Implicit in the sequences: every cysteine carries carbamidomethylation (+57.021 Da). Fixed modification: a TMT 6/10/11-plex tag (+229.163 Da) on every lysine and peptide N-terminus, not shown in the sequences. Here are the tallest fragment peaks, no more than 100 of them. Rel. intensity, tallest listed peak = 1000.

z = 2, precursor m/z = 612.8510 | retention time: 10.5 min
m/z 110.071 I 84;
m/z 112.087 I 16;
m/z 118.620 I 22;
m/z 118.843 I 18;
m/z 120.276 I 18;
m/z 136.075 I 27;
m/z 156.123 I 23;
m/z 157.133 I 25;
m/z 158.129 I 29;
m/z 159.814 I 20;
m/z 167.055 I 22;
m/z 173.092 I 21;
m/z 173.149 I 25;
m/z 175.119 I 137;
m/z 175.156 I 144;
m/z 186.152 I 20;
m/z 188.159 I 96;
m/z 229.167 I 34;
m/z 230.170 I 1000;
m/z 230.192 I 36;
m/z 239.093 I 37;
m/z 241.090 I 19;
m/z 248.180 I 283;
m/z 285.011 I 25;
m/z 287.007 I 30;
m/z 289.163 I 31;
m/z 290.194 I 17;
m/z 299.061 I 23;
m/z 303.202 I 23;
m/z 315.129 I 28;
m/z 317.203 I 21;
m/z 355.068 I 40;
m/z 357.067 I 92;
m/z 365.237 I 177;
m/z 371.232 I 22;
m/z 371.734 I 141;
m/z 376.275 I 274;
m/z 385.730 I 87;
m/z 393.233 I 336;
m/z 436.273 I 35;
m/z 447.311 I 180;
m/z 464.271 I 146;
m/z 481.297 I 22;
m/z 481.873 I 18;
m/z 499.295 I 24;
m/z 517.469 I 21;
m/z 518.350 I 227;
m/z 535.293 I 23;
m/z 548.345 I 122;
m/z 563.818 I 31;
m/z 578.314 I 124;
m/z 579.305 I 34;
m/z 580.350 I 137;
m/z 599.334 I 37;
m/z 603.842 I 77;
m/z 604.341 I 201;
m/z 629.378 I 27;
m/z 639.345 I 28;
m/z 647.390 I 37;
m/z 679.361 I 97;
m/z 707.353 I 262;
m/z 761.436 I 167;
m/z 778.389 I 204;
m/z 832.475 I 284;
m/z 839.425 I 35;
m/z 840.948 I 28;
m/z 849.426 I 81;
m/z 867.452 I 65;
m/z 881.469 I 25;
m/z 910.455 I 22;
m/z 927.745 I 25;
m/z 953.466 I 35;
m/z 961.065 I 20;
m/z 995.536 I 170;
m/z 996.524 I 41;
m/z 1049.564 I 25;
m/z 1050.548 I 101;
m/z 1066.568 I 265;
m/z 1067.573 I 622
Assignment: YANEAAK
Estimated confidence: 99%
Also possible: none
Modified residues: only the fixed ones
Chemical formula: C49[13C]8H91N11[15N]2O16
Calculated mass: 1223.6916 Da
Precursor error: -3.4 ppm
Matched intensity: 52%
Measured neutral mass: 1223.687 Da
Ions assigned: immonium Y (136.075), tag ion (230.170), internal ANE (315.129), a(1) (365.237), y(1) (376.275), b(1) (393.233), a(2) (436.273), y(2) (447.311), b(2) (464.271), y(3) (518.350), b(3) (578.314), parent-H2O++ (603.842), parent-NH3++ (604.341), y(4)-H2O (629.378), y(4) (647.390), a(4) (679.361), b(4) (707.353), y(5) (761.436), b(5) (778.389), y(6) (832.475), b(6) (849.426)

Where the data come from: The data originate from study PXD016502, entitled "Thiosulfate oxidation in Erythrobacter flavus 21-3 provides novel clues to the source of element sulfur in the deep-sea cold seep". The sample analysed here came from Qipengyuania flava. Experimental condition: strain: 21-3; genome: CP032228; material: cells; genotype: wild type; medium: 2216E marine broth in artificial seawater. Peptides were produced with trypsin as the protease. Note that the data were acquired on Q Exactive Plus with HCD fragmentation.